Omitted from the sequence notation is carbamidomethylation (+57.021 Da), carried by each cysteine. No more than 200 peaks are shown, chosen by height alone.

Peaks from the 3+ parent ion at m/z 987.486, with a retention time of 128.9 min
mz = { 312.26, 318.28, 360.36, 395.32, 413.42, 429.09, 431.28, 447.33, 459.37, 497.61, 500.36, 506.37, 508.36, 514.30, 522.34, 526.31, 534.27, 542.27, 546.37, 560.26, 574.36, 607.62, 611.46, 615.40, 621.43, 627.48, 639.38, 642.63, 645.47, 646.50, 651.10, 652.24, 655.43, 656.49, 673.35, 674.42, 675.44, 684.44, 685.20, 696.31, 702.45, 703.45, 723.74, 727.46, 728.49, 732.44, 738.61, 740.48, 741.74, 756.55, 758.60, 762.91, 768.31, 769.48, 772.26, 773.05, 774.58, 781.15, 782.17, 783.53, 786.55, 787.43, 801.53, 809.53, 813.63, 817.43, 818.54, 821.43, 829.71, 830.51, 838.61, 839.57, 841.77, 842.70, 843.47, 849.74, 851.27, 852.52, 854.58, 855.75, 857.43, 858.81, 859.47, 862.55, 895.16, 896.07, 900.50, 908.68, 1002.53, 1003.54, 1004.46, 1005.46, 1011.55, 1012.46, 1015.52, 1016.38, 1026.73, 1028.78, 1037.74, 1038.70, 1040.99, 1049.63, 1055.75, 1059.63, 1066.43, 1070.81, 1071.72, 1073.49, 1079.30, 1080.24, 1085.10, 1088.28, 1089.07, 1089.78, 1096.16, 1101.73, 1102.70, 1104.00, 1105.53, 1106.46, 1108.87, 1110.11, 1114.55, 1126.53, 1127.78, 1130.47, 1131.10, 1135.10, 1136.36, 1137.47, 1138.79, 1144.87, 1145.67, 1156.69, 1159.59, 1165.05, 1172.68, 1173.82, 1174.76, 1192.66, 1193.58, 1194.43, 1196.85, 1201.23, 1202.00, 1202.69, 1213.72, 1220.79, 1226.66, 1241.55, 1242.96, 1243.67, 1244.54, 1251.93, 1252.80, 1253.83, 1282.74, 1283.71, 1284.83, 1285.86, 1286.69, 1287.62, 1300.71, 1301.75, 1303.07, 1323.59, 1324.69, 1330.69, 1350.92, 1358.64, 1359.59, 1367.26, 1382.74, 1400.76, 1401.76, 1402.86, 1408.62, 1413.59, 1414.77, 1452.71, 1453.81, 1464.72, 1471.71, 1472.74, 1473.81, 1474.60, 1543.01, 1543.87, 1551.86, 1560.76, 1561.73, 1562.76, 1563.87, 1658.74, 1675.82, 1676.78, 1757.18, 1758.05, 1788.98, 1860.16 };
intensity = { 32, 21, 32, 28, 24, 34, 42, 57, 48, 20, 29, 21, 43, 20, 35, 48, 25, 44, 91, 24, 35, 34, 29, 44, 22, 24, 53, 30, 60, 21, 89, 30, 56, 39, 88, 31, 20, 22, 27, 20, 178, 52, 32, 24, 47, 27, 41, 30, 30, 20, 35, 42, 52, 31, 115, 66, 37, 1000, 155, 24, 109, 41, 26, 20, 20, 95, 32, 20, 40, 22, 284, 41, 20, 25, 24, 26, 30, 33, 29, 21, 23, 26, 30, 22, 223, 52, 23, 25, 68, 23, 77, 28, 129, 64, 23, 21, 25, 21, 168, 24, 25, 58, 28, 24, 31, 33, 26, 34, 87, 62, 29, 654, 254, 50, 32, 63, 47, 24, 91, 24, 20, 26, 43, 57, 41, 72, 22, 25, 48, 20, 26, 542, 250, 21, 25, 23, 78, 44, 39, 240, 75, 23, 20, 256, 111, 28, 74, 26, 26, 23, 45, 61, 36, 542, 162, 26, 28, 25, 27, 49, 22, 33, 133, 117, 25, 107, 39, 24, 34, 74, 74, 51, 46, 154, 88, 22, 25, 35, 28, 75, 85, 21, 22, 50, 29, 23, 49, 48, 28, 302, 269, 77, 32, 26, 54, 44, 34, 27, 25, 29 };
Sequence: FPDVTLITDVALDPYSSDGHDGVVENGK (prob. 90%)
PTMs: none | Molecular formula: C130H198N32O47 | Calculated monoisotopic mass: 2959.4087 Da | Intensity explained: 50% | Backbone bonds with an ion: 18 of 27 | Protein's organism: Bdellovibrio bacteriovorus | Stretches of unproven order: F1-V4, P14-Y15, G19-H20, G22-V23, N26-K28
Marked peaks: 318.28 [y3]; 447.33 [y4]; 459.37 [b4]; 546.37 [y5]; 560.26 [b5]; 651.10 [y13^2]; 655.43 [b6-H2O]; 673.35 [b6]; 674.42 [b6 13C]; 684.44 [y7-H2O]; 702.45 [y7]; 703.45 [y7 13C]; 781.15 [y15^2]; 786.55 [b7]; 787.43 [b7 13C]; 817.43 [y8]; 818.54 [y8 13C]; 838.61 [y16^2]; 895.16 [y17^2]; 1002.53 [b9]; 1003.54 [b9 13C]; 1011.55 [y10]; 1012.46 [y10 13C]; 1037.74 [y20^2]; 1088.28 [y21^2]; 1101.73 [b10]; 1102.70 [b10 13C]; 1126.53 [y11]; 1144.87 [y22^2]; 1172.68 [b11]; 1173.82 [b11 13C]; 1201.23 [y23^2]; 1251.93 [y24^2]; 1285.86 [b12]; 1286.69 [b12 13C]; 1300.71 [y13]; 1301.75 [y13 13C]; 1400.76 [b13]; 1401.76 [b13 13C]; 1560.76 [y15]; 1561.73 [y15 13C]; 1675.82 [y16]; 1676.78 [y16 13C]

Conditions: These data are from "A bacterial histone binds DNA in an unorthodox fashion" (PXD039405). Conditions of this sample: organism: Bdellovibrio bacteriovorus; material: cells; extract: sucrose gradient top fraction (soluble cytosolic proteins); method: LTQ Orbitrap Velos, CID, 120 min stepped gradient. Proteolytic enzyme: trypsin. Which fragmentation method? CID. Fragment masses are of low resolution, good to about 0.5 m/z.